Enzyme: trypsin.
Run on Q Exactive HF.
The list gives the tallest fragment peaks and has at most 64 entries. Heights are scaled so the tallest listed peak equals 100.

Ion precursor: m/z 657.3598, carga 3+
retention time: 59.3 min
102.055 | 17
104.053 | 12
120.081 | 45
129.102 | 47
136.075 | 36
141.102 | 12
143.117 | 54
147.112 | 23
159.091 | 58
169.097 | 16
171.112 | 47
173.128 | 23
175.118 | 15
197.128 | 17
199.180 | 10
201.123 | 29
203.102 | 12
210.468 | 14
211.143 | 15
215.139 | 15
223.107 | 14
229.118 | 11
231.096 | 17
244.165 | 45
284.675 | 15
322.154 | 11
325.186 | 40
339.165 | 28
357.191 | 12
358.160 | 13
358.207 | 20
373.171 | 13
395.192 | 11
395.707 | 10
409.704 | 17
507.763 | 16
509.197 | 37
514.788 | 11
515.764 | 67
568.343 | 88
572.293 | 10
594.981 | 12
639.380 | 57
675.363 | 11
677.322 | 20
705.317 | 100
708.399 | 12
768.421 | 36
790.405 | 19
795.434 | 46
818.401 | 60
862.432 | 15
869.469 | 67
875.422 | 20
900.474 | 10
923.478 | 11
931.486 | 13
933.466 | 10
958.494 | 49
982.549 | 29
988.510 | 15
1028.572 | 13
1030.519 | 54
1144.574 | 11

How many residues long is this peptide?
Residue count: 18.

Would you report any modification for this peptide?
No.

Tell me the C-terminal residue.
That is lysine (K).

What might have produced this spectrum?
  TAPEEHPILLTEAPLNPK (prob. 99%)

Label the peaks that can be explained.
102.055 imm E; 129.102 y1-H2O; 147.112 y1; 244.165 y2; 284.675 y5 2+; 325.186 internal PLN; 358.207 y3; 568.343 y5; 639.380 y6; 768.421 y7; 869.469 y8; 875.422 b8; 982.549 y9; 988.510 b9

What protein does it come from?
Actin, cytoplasmic-like (LOC116294018, A0A6P8HXS0, Actinia tenebrosa), residues 97 to 114.

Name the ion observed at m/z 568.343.
The peak at m/z 568.343 comes from y5, that is, the last 5 residues (PLNPK), charge 1+.